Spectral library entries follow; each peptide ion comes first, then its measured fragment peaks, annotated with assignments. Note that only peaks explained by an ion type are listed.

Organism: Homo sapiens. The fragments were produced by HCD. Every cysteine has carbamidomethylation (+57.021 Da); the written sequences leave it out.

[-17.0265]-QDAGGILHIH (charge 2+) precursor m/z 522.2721
BEGIN PEAKS
[110.072] 0.64 imm H
[129.067] 0.08 internal AG
[143.119] 0.18 internal GI-CO
[156.078] 0.69 y1
[171.114] 0.08 internal GI
[227.067] 0.09 b2
[228.136] 0.08 internal GGI
[251.152] 0.81 y2-H2O
[269.163] 0.60 y2
[270.110] 0.15 a3
[298.106] 0.46 b3
[316.701] 0.11 y5 2+
[327.133] 0.09 a4
[337.117] 0.15 b4-H2O
[345.211] 0.25 y6 2+
[355.128] 0.52 b4
[364.237] 0.66 internal ILH
[373.722] 0.46 y7 2+
[384.154] 0.26 a5
[394.138] 0.12 b5-H2O
[406.223] 0.70 y3
[409.240] 0.18 y8 2+
[412.149] 0.99 b5
[421.259] 0.13 internal GILH
[477.321] 0.07 internal ILHI
[497.239] 0.32 a6
[513.265] 0.07 precursor-H2O 2+
[519.308] 1.00 y4
[525.235] 0.23 b6
[632.394] 0.19 y5
[689.420] 0.28 y6
[746.439] 0.32 y7
[775.379] 0.20 b8
[888.468] 0.08 b9
END PEAKS
Match probability: 99%

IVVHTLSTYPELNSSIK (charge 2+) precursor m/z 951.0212
BEGIN PEAKS
[110.072] 0.33 imm H
[129.103] 0.08 y1-H2O
[136.076] 0.06 imm Y
[147.114] 0.11 y1
[185.166] 0.13 a2
[209.141] 0.11 internal VH-CO
[213.161] 0.30 b2
[227.102] 0.07 internal PE
[237.135] 0.25 internal VH
[239.115] 0.20 internal HT
[260.197] 0.05 y2
[312.228] 0.06 b3
[338.184] 0.12 internal VHT
[340.188] 0.06 internal PEL
[347.229] 0.08 y3
[421.293] 0.27 a4
[434.262] 0.16 y4
[449.288] 0.42 b4
[451.269] 0.06 internal VHTL
[454.232] 0.05 internal PELN
[522.342] 0.08 a5
[532.327] 0.20 b5-H2O
[548.307] 0.22 y5
[550.336] 0.50 b5
[645.409] 0.30 b6-H2O
[661.391] 0.18 y6
[663.420] 0.22 b6
[732.450] 0.09 b7-H2O
[750.453] 0.13 b7
[777.907] 0.06 b14 2+
[786.409] 0.33 y14-H2O 2+
[795.415] 0.74 y14 2+
[833.491] 0.14 b8-H2O
[835.941] 0.19 y15-H2O 2+
[844.947] 0.23 y15 2+
[851.493] 0.07 b8
[870.462] 0.05 y8-NH3
[887.487] 1.00 y8
[942.020] 0.50 precursor-H2O 2+
[996.554] 0.34 b9-H2O
[1014.565] 0.16 b9
[1050.553] 0.32 y9
[1151.598] 0.37 y10
[1238.632] 0.80 y11
[1351.716] 0.61 y12
[1452.762] 0.66 y13
[1589.811] 0.16 y14
END PEAKS
Match probability: 99%

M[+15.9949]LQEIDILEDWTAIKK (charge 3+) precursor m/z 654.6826
BEGIN PEAKS
[129.103] 0.37 y1-H2O
[130.087] 0.13 y1-NH3
[147.113] 0.20 y1
[159.092] 0.29 imm W
[197.129] 0.20 b2-CH4SO
[201.124] 0.18 internal ID-CO
[214.156] 0.34 internal LQ-CO
[215.139] 0.17 internal EI-CO
[229.119] 0.15 internal ID
[233.132] 0.85 a2
[242.151] 0.21 internal LQ
[243.134] 0.18 internal EI
[258.110] 0.15 internal QE
[261.128] 0.28 b2
[275.209] 0.35 y2
[358.161] 0.20 internal EID
[388.292] 0.16 y3
[389.186] 0.26 b3
[459.329] 0.20 y4
[486.760] 0.14 y8-H2O 2+
[518.231] 0.13 b4
[552.309] 0.16 y9 2+
[560.379] 0.33 y5
[631.314] 0.16 b5
[633.347] 0.22 precursor-CH4SO 3+
[666.368] 0.22 y11 2+
[682.342] 0.22 b6-CH4SO
[746.339] 0.48 b6
[746.461] 0.32 y6
[778.415] 0.17 y13-H2O 2+
[787.435] 0.21 y13 2+
[795.428] 0.34 b7-CH4SO
[842.448] 0.22 y14-H2O 2+
[842.950] 0.36 y14-NH3 2+
[851.468] 0.21 y14 2+
[859.426] 0.23 b7
[861.485] 0.65 y7
[972.515] 0.14 b8
[973.525] 0.15 b8 13C
[990.527] 1.00 y8
[1103.614] 0.54 y9
[1331.732] 0.20 y11
END PEAKS
Match probability: 99%